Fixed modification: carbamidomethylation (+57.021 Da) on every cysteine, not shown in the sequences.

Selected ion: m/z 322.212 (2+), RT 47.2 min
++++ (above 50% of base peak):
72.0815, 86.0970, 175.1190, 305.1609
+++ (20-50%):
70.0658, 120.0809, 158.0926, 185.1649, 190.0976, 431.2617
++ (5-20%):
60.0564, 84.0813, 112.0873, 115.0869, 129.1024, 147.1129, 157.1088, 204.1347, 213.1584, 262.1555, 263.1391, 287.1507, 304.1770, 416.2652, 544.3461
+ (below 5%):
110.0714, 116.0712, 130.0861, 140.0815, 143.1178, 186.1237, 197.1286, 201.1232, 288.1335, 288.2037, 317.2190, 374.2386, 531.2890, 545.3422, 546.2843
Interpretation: VLGGLGK 99%
Modified residues: none; Formula: C29H54N8O8; Calculated mass: 642.4065 Da; Cleavages seen: 6 of 6; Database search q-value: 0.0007; Protein match: Condensin complex subunit 2 (NCAPH, Q15003); Protein positions: 179-185; Species: Homo sapiens; Order not shown by the fragments: none
Peaks accounted for:
y1 147.11
y2 204.13
y3 317.22
y4 374.24
y5 431.26
y6 544.35
b2 213.16
y1-H2O 129.10
y1-NH3 130.09
y2-H2O 186.12
a2 185.16
imm. V 72.08
imm. K-NH3 84.08
imm. L/I 86.10

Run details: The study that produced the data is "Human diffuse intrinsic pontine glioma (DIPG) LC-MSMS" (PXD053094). The sample material stems from Homo sapiens. Recorded for this sample: material: anti-Flag immunoprecipitate from whole-cell lysate; extract: Flag affinity pull-down, SDS-PAGE gel bands. Proteolytic enzyme: trypsin. Spectra were recorded on Q Exactive HF using HCD fragmentation.